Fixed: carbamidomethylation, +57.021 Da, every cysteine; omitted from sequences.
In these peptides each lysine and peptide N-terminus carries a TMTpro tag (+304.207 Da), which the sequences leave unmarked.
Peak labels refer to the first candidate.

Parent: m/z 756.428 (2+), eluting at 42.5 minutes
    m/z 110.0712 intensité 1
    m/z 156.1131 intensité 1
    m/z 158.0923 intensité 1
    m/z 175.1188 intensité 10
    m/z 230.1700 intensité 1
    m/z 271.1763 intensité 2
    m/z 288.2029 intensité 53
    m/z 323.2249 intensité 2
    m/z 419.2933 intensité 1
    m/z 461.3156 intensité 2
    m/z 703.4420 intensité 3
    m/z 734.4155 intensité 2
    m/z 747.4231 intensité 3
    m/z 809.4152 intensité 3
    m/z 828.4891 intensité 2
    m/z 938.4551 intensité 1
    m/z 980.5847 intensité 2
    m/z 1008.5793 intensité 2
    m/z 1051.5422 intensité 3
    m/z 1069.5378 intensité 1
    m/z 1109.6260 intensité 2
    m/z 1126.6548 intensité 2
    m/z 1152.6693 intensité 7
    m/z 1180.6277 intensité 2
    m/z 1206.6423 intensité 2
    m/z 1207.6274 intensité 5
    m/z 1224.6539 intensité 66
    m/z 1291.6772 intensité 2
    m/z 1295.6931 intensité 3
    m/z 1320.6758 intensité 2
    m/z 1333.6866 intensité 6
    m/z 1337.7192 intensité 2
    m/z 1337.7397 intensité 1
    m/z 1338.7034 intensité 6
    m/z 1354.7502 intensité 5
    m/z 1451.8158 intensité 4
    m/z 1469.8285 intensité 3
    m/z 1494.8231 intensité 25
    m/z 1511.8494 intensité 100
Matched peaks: 1511.8494 = p, 1224.6539 = b8, 288.2029 = y2, 175.1188 = y1, 1207.6274 = b8-NH3, 1051.5422 = y9, 747.4231 = p-H2O++, 809.4152 = y7, 703.4420 = b3, 271.1763 = y2-NH3, 828.4891 = b5-NH3, 461.3156 = b1, 1008.5793 = b6, 1109.6260 = b7, 1206.6423 = b8-H2O, 980.5847 = a6, 158.0923 = y1-NH3, 1337.7397 = b9, 938.4551 = y8
Ranked matches: {"RLEAAYTDLR": "99%"}
Mods: only the fixed ones
Calculated monoisotopic mass: 1510.8428 Da
Cleavages seen: 7 of 9
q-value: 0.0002
Precursor neutral mass: 1510.841 Da
Order taken from the database: A4-Y6

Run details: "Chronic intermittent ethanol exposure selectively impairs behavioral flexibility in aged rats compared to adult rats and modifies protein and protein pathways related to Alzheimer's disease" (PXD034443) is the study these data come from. Sampled organism(s): Rattus norvegicus. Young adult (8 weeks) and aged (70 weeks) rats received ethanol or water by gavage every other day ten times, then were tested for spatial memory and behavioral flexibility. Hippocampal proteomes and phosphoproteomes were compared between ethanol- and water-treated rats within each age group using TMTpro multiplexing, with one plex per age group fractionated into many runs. Recorded for this sample: material: hippocampus; time: young adult (8 weeks old at start); tmt mix: ethanol gavage and water gavage rats; fraction: 22. Proteins were cut into peptides with trypsin. The spectra were recorded on Q Exactive HF.